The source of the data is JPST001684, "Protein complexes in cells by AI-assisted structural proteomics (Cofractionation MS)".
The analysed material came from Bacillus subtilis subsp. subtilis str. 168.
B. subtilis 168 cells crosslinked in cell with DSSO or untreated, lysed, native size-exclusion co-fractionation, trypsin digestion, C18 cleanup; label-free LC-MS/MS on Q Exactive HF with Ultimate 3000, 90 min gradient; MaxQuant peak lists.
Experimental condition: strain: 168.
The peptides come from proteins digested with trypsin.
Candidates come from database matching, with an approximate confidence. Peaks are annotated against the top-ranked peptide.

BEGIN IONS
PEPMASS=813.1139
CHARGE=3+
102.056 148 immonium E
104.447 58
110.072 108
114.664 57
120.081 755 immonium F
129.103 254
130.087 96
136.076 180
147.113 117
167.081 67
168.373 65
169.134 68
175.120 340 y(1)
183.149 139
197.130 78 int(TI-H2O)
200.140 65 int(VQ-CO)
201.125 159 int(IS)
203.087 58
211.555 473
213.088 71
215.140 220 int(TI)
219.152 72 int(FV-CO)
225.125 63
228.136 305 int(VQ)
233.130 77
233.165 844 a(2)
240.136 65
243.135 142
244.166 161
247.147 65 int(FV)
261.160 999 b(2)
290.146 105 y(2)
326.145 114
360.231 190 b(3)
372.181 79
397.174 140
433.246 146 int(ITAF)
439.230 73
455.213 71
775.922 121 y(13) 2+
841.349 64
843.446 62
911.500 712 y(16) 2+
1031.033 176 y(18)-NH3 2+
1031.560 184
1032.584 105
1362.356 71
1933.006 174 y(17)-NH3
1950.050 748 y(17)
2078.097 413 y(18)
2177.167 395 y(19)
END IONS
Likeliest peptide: LFVQQGTIVITAFISPFREDR [probable]
Modifications: none
Molecular formula: C113H177N29O31
Calculated monoisotopic mass: 2436.3165 Da
Precursor mass error: +1.4 ppm
Bonds covered: 7 of 20
Protein match: Probable adenylyl-sulfate kinase (cysC, O34577)
Protein positions: 93-113